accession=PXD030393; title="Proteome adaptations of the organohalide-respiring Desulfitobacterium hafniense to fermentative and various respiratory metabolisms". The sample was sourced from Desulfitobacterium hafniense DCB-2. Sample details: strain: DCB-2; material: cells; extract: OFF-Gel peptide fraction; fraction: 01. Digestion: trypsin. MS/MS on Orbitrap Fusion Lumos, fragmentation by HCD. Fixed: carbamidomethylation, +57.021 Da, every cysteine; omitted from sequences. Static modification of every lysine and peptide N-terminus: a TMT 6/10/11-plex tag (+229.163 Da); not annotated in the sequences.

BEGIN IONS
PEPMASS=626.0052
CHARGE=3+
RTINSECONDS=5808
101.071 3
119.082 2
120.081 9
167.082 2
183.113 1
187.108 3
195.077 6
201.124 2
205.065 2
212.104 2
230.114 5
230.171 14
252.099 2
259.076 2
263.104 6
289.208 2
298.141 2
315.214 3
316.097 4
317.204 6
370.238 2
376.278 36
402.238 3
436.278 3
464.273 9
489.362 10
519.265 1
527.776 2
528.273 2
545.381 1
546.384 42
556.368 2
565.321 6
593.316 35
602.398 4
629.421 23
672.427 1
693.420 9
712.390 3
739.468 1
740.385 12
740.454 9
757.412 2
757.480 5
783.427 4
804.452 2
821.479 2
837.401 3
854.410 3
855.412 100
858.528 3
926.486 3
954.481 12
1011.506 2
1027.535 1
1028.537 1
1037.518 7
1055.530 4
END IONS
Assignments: Q immonium at 101.07; F immonium at 120.08; internal VT-18 at 183.11; internal VT at 201.12; internal M[Oxidation]G at 205.07; internal TQ-18 at 212.10; internal TQ at 230.11; tag ion at 230.17; internal FD at 263.10; a1 at 289.21; b1 at 317.20; y1 at 376.28; a2 at 436.28; b2 at 464.27; y2 at 489.36; y3 at 546.38; a3 at 565.32; b3 at 593.32; y4-64 at 629.42; y4 at 693.42; a4 at 712.39; b4 at 740.39; y5-64 at 757.48; y5-17 at 804.45; y5 at 821.48; b5-18 at 837.40; b5 at 855.41; y6-64 at 858.53; a6 at 926.49; b6 at 954.48; a7 at 1027.54; a7 iso1 at 1028.54; b7-18 at 1037.52; b7 at 1055.53
Likeliest peptide: SFEFDVTQM[Oxidation]GLK (prob. 0.99)
Molecular formula: C79[13C]8H136N16[15N]2O25S
Monoisotopic mass: 1874.9854 Da
Source protein: Electron transfer flavoprotein small subunit (Dhaf_2776, B8FX81)
Precursor neutral mass: 1874.994 Da